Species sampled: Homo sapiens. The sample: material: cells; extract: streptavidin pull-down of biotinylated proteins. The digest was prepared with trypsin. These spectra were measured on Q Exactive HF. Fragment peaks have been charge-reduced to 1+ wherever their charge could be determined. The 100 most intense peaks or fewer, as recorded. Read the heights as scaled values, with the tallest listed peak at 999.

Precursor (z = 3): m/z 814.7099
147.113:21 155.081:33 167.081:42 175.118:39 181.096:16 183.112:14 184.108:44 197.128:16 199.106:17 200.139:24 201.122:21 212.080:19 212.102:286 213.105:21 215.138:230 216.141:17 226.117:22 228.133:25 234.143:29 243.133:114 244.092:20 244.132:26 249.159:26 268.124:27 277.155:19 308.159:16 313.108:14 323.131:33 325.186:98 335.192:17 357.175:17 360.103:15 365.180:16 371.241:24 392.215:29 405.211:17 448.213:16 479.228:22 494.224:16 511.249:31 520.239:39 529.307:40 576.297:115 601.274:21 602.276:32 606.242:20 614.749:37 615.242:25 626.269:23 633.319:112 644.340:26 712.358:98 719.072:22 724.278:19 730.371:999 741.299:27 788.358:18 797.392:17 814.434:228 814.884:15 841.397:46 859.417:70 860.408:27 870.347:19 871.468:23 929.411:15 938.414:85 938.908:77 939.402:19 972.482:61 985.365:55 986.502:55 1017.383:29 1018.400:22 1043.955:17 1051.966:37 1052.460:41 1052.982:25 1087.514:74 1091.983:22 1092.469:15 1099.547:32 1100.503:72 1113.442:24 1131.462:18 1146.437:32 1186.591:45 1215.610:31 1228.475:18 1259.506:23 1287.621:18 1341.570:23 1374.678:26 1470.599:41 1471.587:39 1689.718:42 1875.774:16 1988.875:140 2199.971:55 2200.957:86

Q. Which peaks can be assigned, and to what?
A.
147.11,y(1) +K
234.14,y(2) +S
335.19,y(3) +T
392.22,y(4) +G
576.30,y(6) +PS
633.32,y(7) +G
730.37,y(8) +P
859.42,y(9) +E
972.48,y(10) +L
1087.51,y(11) +D
1215.61,y(12) +K
1689.72,y(16)
1875.77,y(18) +GE
938.41,y(18)²⁺
1988.88,y(19) +L
1051.97,y(20)²⁺ +N
2199.97,y(21) +P
1100.50,y(21)²⁺
243.13,b(2) +LE
1470.60,b(13)
308.16,y(7)-H2O²⁺
712.36,y(8)-H2O
357.18,y(8)-NH3²⁺
841.40,y(9)-H2O
929.41,y(18)-H2O²⁺
1091.98,y(21)-NH3²⁺
215.14,a(2)
155.08,internal PG
184.11,internal PN-CO
200.14,internal NL-CO
212.10,internal PN
228.13,internal NL
325.19,internal PNL
360.10,internal EDD
511.25,internal PNLGE
213.11,internal PN M+1
216.14,a(2) M+1
938.91,y(18)²⁺ M+1
939.40,y(18)²⁺ M+2
1052.46,y(20)²⁺ M+1
2200.96,y(21) M+1

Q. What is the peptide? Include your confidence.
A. LEPNLGEDDEDKDLEPGPSGTSK
Conf.: high, 99%
Next best: nothing close

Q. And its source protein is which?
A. Symplekin (SYMPK, Q92797), residues 362 to 384.

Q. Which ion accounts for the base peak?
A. The ion observed at m/z 730.371 is y(8). It represents the last 8 residues (PGPSGTSK), charge 1+.